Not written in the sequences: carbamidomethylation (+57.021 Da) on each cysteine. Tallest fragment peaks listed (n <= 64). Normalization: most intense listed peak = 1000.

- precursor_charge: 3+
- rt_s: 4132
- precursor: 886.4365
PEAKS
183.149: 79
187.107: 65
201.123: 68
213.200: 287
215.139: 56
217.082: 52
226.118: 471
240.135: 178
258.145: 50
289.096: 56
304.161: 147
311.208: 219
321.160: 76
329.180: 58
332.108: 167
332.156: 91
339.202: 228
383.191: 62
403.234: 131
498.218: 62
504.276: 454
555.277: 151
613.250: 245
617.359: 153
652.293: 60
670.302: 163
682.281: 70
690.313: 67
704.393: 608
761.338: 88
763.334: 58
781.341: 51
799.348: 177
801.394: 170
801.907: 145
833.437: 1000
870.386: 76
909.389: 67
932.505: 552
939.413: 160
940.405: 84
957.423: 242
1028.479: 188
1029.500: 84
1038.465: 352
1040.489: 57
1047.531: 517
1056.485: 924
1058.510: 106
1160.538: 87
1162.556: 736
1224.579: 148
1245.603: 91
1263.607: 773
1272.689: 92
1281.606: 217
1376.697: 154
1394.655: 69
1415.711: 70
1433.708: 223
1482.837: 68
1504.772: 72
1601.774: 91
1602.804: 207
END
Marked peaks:
m/z 304.161: y2+
m/z 403.234: y3+
m/z 504.276: y4+
m/z 617.359: y5+
m/z 704.393: y6+
m/z 833.437: y7+
m/z 932.505: y8+
m/z 1047.531: y9+
m/z 1162.556: y10+
m/z 1263.607: y11+
m/z 1376.697: y12+
m/z 1433.708: y13+
m/z 1504.772: y14+
m/z 1601.774: y15+
m/z 801.394: y15++
m/z 258.145: b2+
m/z 870.386: b8+
m/z 957.423: b9+
m/z 1056.485: b10+
m/z 1224.579: b12+
m/z 1281.606: b13+
m/z 1394.655: b14+
m/z 1245.603: y11-H2O+
m/z 1415.711: y13-H2O+
m/z 240.135: b2-H2O+
m/z 939.413: b9-H2O+
m/z 940.405: b9-NH3+
m/z 1038.465: b10-H2O+
m/z 187.107: SV internal
m/z 201.123: SI internal
m/z 215.139: LT internal
m/z 217.082: TD internal
m/z 226.118: PAG internal
m/z 332.108: TDD internal
m/z 339.202: PAGL internal
m/z 383.191: EPVG internal
m/z 498.218: PVGED internal
m/z 555.277: PAGLTD internal
m/z 613.250: PVGEDD internal
Proposed peptide: KEPVGEDDSVPAGLTDDVESITVER, high
Modifications: none
Molecular formula: C111H181N29O46
Calculated mass: 2656.2715 Da
Share of listed intensity explained: 79%
Bond coverage: 17 of 24
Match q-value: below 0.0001
Organism: Dreissena polymorpha
Neutral mass: 2656.288 Da
Residues whose order the peaks leave open: K1-E2, P3-D8, E24-R25

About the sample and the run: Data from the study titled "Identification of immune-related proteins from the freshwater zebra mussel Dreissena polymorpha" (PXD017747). organism=Dreissena polymorpha. Proteolysis was carried out with trypsin. The instrument used was Q Exactive HF.